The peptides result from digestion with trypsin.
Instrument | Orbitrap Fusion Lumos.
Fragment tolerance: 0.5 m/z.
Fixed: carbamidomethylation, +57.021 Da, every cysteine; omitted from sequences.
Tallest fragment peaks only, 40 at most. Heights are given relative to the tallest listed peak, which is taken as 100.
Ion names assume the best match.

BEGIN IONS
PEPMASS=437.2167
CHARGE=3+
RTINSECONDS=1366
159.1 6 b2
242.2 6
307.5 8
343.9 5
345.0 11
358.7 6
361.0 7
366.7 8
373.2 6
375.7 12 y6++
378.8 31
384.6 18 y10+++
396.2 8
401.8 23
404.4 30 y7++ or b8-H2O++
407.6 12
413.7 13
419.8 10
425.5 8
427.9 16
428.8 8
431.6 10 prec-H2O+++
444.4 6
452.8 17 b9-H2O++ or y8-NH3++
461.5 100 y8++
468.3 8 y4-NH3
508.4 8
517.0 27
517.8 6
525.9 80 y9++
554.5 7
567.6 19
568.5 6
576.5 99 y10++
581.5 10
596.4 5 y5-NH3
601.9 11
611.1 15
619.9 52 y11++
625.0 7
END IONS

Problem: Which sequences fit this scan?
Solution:
#1 ASTENGHQPRGR: confident

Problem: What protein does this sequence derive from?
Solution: Smoothelin-like protein 2 (SMTNL2, A0ABM5EMZ4), residues 148 to 159.

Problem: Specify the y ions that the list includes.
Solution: y6, y8, y9, y10 and y11.